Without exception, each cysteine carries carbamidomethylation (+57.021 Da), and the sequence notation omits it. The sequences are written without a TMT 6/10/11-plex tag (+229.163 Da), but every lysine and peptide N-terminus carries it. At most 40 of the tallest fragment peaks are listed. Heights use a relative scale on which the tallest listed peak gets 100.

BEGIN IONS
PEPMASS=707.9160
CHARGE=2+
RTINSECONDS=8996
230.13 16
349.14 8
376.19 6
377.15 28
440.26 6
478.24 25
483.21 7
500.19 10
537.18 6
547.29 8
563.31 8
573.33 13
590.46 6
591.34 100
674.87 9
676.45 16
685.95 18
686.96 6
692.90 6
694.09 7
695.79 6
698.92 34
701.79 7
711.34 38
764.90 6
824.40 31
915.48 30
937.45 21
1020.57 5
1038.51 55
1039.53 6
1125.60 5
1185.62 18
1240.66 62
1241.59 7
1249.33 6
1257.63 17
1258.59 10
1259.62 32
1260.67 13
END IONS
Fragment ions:
mz,ion
500.19,y4
711.34,y6
824.40,y7
937.45,y8
1038.51,y9
377.15,b1
478.24,b2
591.34,b3
915.48,b6
1125.60,b8
1240.66,b9
483.21,y4-NH3
1020.57,y9-H2O
573.33,b3-H2O
349.14,a1
563.31,a3
676.45,a4
698.92,parent-H2O++
1039.53,y9 isotope
1241.59,b9 isotope
Proposed sequence: FTIIPNPLDR, probability 0.99
Mods: only the fixed ones | Calculated mass: 1413.8183 Da | Error: -0.6 ppm | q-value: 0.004 | Taxon: Homo sapiens

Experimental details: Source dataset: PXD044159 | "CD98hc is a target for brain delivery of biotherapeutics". Source species: Homo sapiens. Digestion was done with trypsin. MS instrument: Orbitrap Fusion | fragmentation: CID. Fragment tolerance: 0.5 m/z.